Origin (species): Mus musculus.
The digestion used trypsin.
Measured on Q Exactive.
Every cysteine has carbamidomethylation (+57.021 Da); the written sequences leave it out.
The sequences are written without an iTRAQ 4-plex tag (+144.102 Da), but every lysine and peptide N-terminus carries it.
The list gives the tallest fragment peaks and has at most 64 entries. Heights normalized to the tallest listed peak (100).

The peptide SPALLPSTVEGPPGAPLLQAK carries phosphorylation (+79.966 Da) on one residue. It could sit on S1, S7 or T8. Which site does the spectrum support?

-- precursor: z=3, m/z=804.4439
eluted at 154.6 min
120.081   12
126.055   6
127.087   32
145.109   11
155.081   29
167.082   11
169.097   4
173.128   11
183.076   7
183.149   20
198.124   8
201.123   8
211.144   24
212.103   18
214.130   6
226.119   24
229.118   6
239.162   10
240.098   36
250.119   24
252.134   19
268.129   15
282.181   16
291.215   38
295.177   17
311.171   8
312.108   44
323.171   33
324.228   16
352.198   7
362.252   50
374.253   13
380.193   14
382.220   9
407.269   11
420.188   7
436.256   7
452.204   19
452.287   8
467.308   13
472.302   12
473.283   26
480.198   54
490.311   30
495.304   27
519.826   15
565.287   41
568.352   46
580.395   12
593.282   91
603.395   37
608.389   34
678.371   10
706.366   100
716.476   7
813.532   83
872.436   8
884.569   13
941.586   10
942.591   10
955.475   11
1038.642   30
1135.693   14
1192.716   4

The modification is located at S1, i.e. S(+79.97)PALLPSTVEGPPGAPLLQAK. S1, not S7, is consistent with b3+ at 480.198, b4+ at 593.282 and b5+ at 706.366. b3+ at 480.198, b4+ at 593.282 and b5+ at 706.366 can be explained by S1 but not by T8.

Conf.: 0.99
Labelled peaks:
mz,ion
127.087,int. GP-CO
145.109,tag ion
155.081,int. GP
169.097,int. PA
173.128,int. TV-CO
183.149,int. LP-CO
201.123,int. TV
211.144,int. LP
226.119,int. PGA
229.118,int. VE
252.134,int. GPP
282.181,int. PAL
291.215,y1+
312.108,b1+
323.171,int. PPGA
324.228,int. LLP
362.252,y2+
382.220,b3-H3PO4+
407.269,y6++
436.256,int. PGAPL
452.204,a3+
452.287,int. PLLQ
472.302,y3-H2O+
473.283,y3-NH3+
480.198,b3+
490.311,y3+
495.304,b4-H3PO4+
519.826,y9++
565.287,a4+
568.352,y10++
593.282,b4+
603.395,y4+
608.389,b5-H3PO4+
678.371,a5+
706.366,b5+
716.476,y5+
813.532,y6+
872.436,b7-H2O+
884.569,y7+
941.586,y8+
942.591,y8+ isotope
1038.642,y9+
1135.693,y10+
1192.716,y11+